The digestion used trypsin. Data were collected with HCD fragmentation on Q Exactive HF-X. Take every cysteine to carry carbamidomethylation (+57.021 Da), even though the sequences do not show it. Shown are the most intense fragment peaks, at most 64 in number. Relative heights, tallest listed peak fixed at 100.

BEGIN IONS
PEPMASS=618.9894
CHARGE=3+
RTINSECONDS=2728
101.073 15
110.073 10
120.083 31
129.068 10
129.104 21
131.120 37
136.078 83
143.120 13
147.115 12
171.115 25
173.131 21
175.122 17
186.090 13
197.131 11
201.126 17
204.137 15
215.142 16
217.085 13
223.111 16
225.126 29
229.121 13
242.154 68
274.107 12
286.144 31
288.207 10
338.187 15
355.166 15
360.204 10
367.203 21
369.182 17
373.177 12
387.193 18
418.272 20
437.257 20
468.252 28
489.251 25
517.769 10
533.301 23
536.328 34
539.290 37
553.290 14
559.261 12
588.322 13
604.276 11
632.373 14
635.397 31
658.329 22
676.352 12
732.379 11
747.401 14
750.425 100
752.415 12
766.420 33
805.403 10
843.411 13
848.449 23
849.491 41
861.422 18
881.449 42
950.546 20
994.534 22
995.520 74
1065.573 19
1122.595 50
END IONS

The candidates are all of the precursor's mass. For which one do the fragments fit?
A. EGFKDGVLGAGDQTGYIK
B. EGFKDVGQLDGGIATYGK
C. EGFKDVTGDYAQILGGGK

Answer B: EGFKDVGQLDGGIATYGK.

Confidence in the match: 99%
Ion assignments: 101.073 immonium Q, 120.083 immonium F, 129.104 y1-H2O, 136.078 immonium Y, 147.115 y1, 204.137 y2, 223.111 b4-NH3++, 242.154 int. GIA, 367.203 y3, 468.252 y4, 539.290 y5, 553.290 y11-NH3++, 559.261 b5-H2O, 658.329 b6-H2O, 766.420 y8, 843.411 b8-H2O, 861.422 b8, 881.449 y9, 994.534 y10, 1122.595 y11
Probable second peptide in the scan: IGDTVDVVVYR [z=2] - 171.115 b2, 175.122 y1, 286.144 b3, 338.187 y2, 387.193 b4, 437.257 y3, 536.328 y4, 635.397 y5, 750.425 y6, 849.491 y7, 950.546 y8, 1065.573 y9